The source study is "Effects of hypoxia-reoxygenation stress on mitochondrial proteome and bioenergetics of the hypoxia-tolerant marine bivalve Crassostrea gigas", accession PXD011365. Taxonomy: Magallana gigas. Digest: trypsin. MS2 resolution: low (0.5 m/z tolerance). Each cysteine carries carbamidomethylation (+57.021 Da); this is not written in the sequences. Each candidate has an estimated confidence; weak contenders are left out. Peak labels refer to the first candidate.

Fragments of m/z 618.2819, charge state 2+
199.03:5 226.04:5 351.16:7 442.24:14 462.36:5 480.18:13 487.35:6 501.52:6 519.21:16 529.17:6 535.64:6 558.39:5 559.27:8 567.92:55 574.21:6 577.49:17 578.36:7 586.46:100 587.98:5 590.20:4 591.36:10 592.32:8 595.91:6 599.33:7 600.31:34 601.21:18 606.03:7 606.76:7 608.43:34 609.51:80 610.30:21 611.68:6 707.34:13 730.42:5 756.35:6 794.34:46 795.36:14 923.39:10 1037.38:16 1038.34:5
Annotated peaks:
  351.16 y3
  480.18 y4
  608.43 y5
  707.34 y6
  794.34 y7
  923.39 y8
  1037.38 y9
  519.21 y9^2
  567.92 y10^2
  199.03 b2
  442.24 b4
  529.17 b5
  756.35 b7
  590.20 y5-H2O
  600.31 a6
  609.51 p-H2O^2
  795.36 y7+i
  1038.34 y9+i
Top candidate: TPNESVQEM[Oxidation]GK
Certainty: 0.99
Mods: oxidation on M9
Elemental formula: C49H82N14O21S
Precursor error: -0.6 ppm
Explained intensity: 58%
Bond coverage: 8 of 10
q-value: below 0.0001
Observed mass: 1234.549 Da